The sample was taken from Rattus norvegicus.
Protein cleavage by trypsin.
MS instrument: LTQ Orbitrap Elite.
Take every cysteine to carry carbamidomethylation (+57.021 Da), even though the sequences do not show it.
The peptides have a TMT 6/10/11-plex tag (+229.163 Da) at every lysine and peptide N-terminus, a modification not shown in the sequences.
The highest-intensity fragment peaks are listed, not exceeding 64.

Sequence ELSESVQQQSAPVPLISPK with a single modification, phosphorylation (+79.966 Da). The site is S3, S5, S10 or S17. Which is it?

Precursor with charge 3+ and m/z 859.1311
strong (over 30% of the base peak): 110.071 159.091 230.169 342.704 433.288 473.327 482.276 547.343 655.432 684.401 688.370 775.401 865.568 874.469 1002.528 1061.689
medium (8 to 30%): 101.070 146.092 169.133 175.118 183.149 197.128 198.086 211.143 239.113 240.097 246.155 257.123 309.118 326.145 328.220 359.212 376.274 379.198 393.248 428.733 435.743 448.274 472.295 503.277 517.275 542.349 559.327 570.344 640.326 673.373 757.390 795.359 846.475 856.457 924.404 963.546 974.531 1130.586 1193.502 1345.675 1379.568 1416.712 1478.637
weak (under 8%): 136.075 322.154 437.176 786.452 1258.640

Ion evidence (y6(2+) at 482.276, y3 at 640.326 and y6 at 963.546) fits S17, not S10. Judged by b5 at 775.401, b6 at 874.469 and b7 at 1002.528, the fit is to S17 and not to S5. The observation of b5 at 775.401, b6 at 874.469 and b7 at 1002.528 is consistent with S17 and inconsistent with S3. The modified residue is S17: ELSESVQQQSAPVPLIS[Phospho]PK.

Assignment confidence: very strong
What each peak is:
m/z 376.274: y1
m/z 473.327: y2
m/z 640.326: y3
m/z 963.546: y6
m/z 482.276: y6(2+)
m/z 359.212: b1
m/z 472.295: b2
m/z 559.327: b3
m/z 688.370: b4
m/z 775.401: b5
m/z 874.469: b6
m/z 1002.528: b7
m/z 1130.586: b8
m/z 1258.640: b9
m/z 1345.675: b10
m/z 1416.712: b11
m/z 542.349: y3-H3PO4
m/z 655.432: y4-H3PO4
m/z 328.220: y4-H3PO4(2+)
m/z 865.568: y6-H3PO4
m/z 433.288: y6-H3PO4(2+)
m/z 1061.689: y8-H3PO4
m/z 757.390: b5-H2O
m/z 856.457: b6-H2O
m/z 846.475: a6
m/z 974.531: a7
m/z 169.133: internal PV-CO
m/z 183.149: internal PL-CO
m/z 197.128: internal PV
m/z 211.143: internal PL
m/z 257.123: internal QQ
m/z 101.070: imm. Q
m/z 230.169: tag ion